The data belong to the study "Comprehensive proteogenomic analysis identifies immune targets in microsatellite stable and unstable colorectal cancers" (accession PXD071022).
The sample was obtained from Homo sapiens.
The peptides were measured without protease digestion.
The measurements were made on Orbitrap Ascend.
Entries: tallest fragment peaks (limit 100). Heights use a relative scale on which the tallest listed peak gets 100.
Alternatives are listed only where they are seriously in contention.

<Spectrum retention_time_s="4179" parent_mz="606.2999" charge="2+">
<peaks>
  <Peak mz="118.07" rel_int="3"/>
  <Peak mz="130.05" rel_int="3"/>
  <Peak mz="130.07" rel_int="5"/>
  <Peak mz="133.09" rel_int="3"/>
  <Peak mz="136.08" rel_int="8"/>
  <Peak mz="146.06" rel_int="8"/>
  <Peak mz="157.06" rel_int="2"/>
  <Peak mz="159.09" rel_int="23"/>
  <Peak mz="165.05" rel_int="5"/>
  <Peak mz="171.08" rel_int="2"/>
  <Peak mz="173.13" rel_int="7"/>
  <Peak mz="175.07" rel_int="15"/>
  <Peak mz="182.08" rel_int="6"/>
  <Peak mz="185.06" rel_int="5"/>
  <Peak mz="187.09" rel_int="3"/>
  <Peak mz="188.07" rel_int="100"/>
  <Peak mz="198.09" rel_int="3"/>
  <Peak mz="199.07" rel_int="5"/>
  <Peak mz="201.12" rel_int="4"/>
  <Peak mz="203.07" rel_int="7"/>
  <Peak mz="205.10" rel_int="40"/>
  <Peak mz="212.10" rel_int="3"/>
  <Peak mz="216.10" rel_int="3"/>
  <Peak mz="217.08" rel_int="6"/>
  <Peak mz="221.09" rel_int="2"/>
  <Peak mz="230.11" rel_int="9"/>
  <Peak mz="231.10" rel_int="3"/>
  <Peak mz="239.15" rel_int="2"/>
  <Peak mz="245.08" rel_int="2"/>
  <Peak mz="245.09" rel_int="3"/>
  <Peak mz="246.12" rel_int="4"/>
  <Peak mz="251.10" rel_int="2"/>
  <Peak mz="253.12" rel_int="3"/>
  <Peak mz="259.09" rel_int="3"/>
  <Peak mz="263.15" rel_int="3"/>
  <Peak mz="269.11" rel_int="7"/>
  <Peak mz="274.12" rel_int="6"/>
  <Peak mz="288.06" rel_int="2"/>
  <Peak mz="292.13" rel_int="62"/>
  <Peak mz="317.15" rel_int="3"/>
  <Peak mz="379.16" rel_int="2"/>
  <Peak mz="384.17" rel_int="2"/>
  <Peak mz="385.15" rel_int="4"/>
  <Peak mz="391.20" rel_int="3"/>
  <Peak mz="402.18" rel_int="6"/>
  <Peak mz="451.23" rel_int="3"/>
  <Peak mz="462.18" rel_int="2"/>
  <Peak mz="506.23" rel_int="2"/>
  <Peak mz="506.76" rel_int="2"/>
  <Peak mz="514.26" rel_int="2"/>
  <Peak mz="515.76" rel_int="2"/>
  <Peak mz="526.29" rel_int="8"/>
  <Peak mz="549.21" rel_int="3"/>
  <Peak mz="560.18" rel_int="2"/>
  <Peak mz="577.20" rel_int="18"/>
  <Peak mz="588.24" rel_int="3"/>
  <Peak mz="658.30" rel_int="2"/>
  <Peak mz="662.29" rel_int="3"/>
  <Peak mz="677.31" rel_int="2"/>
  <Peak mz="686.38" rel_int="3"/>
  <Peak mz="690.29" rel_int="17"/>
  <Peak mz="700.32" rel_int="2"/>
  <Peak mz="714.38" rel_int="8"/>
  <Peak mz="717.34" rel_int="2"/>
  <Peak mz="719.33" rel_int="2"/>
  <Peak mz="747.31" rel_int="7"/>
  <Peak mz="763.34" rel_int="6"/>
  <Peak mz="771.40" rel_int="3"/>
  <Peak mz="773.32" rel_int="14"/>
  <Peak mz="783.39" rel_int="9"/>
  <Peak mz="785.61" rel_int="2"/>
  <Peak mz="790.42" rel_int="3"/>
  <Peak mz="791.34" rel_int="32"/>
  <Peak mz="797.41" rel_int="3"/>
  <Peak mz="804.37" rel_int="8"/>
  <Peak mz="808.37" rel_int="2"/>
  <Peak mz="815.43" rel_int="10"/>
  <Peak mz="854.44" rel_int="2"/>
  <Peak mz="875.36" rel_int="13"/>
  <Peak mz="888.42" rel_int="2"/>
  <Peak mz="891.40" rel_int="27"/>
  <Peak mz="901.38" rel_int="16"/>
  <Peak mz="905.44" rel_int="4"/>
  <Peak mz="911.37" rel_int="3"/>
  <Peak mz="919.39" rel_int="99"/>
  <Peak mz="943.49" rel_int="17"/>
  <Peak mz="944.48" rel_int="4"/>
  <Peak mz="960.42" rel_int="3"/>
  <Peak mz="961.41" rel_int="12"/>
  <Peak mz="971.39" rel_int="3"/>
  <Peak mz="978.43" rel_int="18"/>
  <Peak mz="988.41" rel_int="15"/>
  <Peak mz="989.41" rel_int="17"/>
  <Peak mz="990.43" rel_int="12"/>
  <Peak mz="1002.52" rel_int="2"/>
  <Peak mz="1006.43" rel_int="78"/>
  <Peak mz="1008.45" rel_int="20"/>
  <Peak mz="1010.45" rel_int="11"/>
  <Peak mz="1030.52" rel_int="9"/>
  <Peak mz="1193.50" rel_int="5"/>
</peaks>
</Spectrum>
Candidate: DELRSLTQSY
Posterior probability: 0.90
Lower-ranked matches: none in contention
Formula: C51H82N14O20 | Error: +1.9 ppm | Intensity explained: 9% | Protein: Nuclear pore complex protein Nup98-Nup96 (NUP98, P52948) | Protein's organism: Homo sapiens | Precursor neutral mass: 1210.585 Da
Assigned peaks: 136.08 = Imm-Y, 182.08 = y1, 217.08 = a2, 245.08 = b2, 251.10 = y2-H2O, 269.11 = y2, 379.16 = y3-H2O, 506.76 = b9-H2O^2+, 514.26 = b4, 515.76 = b9^2+, 714.38 = b6, 797.41 = b7-H2O, 815.43 = b7, 854.44 = y7, 943.49 = b8, 1002.52 = a9, 1030.52 = b9